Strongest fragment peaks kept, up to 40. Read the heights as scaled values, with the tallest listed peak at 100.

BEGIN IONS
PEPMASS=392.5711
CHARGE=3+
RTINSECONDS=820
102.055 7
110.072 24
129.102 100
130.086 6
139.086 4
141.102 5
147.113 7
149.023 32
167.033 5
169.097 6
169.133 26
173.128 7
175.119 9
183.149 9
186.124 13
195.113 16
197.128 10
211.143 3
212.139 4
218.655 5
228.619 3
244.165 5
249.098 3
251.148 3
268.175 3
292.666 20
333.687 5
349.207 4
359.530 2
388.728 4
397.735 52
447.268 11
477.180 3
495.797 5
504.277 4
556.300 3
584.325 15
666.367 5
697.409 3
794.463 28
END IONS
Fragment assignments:
147.11	y1+
447.27	y4+
584.33	y5+
292.67	y5++
697.41	y6+
349.21	y6++
794.46	y7+
397.74	y7++
495.80	y9++
186.12	b2+
129.10	y1-H2O+
130.09	y1-NH3+
388.73	y7-H2O++
169.10	b2-NH3+
169.13	PV-CO internal
183.15	PI-CO internal
197.13	PV internal
211.14	PI internal
251.15	IH internal
110.07	imm H
Likeliest peptide: GKPVPIHGSRK
Reliability: almost certain, 99%
Close rivals: none close
Mods: none | Chemical formula: C52H90N18O13 | Mass error: -1.7 ppm | Protein: 2',3'-cyclic-nucleotide 3'-phosphodiesterase (Cnp, P16330) | Location: 400-410 | Order not shown by the fragments: G1-K2, P3-V4, G8-R10

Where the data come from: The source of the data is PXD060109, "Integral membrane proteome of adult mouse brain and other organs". Sample origin: Mus musculus. The sample: genotype: wild type; material: forebrain; extract: integral membrane fraction (carbonate-extracted); time: adult. The digesting enzyme was trypsin.